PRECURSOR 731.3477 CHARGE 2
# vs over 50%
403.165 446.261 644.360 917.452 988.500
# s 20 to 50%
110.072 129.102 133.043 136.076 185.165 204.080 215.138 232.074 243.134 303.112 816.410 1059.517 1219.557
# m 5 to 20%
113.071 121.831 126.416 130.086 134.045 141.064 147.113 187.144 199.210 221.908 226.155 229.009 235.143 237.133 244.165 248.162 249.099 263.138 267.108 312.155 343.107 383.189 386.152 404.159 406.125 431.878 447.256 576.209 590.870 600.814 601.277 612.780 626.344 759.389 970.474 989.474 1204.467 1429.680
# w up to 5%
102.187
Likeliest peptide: LEC[Carbamidomethyl]AATGDPTPTTK (confidence 99%)
PTMs: carbamidomethylation on C3
Molecular formula: C60H100N16O24S
Monoisotopic mass: 1460.6817 Da
Precursor mass error: -0.6 ppm
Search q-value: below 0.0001
Measured neutral mass: 1460.681 Da
Order not shown by the fragments: L1-E2, P9-T10, P11-T12
Peak labels:
644.360: y6+
446.261: y4+
988.500: y10+
403.165: b3+
917.452: y9+
215.138: a2+
133.043: imm C(cam)
816.410: y8+
232.074: internal C[Carbamidomethyl]A
243.134: b2+
303.112: internal C[Carbamidomethyl]AA
129.102: y1-H2O+
204.080: internal C[Carbamidomethyl]A-CO
1219.557: y12+
147.113: y1+
626.344: y6-H2O+
404.159: internal C[Carbamidomethyl]AAT
601.277: y12-H2O++
248.162: y2+
970.474: y10-H2O+
130.086: y1-NH3+
759.389: y7+
134.045: imm C(cam) isotope

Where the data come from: The specimen is from Trichoplax sp. H2. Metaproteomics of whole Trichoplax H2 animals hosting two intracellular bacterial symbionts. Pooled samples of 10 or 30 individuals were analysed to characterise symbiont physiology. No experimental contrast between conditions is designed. Experimental condition: material: whole animals. Peptides were generated by digestion with trypsin. The measurements used Q Exactive as the mass spectrometer and HCD for fragmentation.